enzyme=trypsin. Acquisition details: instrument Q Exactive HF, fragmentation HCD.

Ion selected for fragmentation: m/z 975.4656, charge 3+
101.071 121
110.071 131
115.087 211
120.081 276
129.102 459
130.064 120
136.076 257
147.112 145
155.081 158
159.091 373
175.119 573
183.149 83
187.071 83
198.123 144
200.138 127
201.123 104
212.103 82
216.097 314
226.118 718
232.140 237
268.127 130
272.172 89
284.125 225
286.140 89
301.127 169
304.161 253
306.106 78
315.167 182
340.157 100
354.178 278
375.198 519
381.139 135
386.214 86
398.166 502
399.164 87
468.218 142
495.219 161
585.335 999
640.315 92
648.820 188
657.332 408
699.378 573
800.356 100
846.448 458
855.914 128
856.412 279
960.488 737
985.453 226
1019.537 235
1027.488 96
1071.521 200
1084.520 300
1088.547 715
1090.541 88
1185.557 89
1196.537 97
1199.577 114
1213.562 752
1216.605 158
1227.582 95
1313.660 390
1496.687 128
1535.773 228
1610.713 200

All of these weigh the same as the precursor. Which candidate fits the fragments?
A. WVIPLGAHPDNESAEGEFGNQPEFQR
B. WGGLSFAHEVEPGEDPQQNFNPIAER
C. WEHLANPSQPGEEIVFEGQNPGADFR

WGGLSFAHEVEPGEDPQQNFNPIAER, labeled B. Tally of matched b and y ions: 1 for A, 17 for B and 2 for C.

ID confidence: good, 90%
Ions assigned: {"y1": 175.12, "y2": 304.16, "y3": 375.20, "y5": 585.34, "y6": 699.38, "y7": 846.45, "y8": 960.49, "y9": 1088.55, "y10": 1216.61, "y11": 1313.66, "y11^2+": 657.33, "b3": 301.13, "b8": 856.41, "b9": 985.45, "b10": 1084.52, "b11": 1213.56, "b14": 1496.69, "y9-NH3": 1071.52, "y10-NH3": 1199.58, "y11-NH3^2+": 648.82, "PG internal": 155.08, "GE internal": 187.07, "PQ-CO internal": 198.12, "LS internal": 201.12, "NP internal": 212.10, "PQ internal": 226.12, "EPG internal": 284.13, "GGLS internal": 315.17, "PQQ internal": 354.18, "PQQN internal": 468.22, "HEVE internal": 495.22, "Imm-Q": 101.07, "Imm-H": 110.07, "Imm-F": 120.08, "Imm-W": 159.09}